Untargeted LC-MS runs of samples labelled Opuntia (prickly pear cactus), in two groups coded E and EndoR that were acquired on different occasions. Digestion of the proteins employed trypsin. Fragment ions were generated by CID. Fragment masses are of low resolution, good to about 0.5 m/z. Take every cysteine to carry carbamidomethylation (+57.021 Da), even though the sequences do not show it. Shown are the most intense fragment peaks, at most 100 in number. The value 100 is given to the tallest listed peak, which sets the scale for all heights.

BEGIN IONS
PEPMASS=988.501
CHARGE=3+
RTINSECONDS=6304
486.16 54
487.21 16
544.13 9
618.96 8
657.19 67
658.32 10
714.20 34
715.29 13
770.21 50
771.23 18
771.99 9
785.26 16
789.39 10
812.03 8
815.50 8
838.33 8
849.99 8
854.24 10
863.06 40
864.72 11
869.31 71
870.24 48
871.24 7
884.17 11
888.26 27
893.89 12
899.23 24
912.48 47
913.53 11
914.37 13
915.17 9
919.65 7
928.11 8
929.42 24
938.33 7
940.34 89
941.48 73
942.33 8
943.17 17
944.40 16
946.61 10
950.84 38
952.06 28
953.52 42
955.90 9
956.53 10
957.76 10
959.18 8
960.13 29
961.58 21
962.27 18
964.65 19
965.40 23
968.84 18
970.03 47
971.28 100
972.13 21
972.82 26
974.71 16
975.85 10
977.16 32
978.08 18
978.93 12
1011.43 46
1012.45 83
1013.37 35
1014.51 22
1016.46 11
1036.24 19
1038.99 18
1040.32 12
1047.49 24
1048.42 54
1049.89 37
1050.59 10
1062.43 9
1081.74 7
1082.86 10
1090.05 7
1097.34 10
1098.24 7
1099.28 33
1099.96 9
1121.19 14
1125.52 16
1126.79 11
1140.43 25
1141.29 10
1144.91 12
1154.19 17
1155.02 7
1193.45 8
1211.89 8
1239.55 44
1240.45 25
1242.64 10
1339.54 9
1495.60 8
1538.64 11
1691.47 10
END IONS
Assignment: [Acetyl]-AATEELIVAAEVPVALAEETEAGGNPGAGGK
How sure: probable
Elemental formula: C127H207N33O48; Monoisotopic mass: 2962.4771 Da; Backbone bonds with an ion: 12 of 30; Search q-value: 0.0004; Measured neutral mass: 2962.481 Da; Order not shown by the fragments: A1-T3, P13-T20, G23-N25, P26-K31
Fragment assignments: 940.34 [b9], 1012.45 [y22++], 869.31 [b8], 657.19 [y8 or b6], 1048.42 [y23++], 486.16 [y6], 770.21 [b7], 870.24 [b8 iso1], 912.48 [y20++], 1011.43 [b10], 1239.55 [b12 or b25++], 863.06 [y19++], 714.20 [y9], 977.16 [y21++], 1140.43 [b11], 771.23 [b7 iso1], 1038.99 [y23-H2O++], 1154.19 [y25++ or b23++], 487.21 [y6 iso1], 1125.52 [b22++], 785.26 [y10], 914.37 [y11], 715.29 [y9 iso1], 1144.91 [b23-H2O++ or y25-H2O++], 1016.46 [b20-H2O++], 1097.34 [y24++], 1141.29 [b11 iso1], 1339.54 [y28++], 544.13 [b5], 1090.05 [b21++]